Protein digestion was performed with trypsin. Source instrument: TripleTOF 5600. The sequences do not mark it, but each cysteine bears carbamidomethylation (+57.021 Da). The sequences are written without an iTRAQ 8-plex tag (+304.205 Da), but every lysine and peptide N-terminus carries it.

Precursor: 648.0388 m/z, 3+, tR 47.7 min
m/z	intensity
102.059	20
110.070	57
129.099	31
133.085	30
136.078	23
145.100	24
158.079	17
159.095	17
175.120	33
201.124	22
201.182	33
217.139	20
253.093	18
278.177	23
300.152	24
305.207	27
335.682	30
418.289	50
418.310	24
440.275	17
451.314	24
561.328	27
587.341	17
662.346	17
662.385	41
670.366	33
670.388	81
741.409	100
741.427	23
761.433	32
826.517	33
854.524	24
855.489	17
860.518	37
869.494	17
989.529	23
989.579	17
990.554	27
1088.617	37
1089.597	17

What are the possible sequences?
* LHDAIVEVVTCLLR, 99%

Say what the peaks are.
- 175.120: y1
- 561.328: y4
- 761.433: y6
- 860.518: y7
- 989.529: y8
- 1088.617: y9
- 418.289: b1
- 278.177: b2++
- 670.388: b3
- 741.427: b4
- 854.524: b5
- 826.517: a5
- 110.070: immonium H

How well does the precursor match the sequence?
Against the calculated m/z of 648.0414, the error is -4.0 ppm.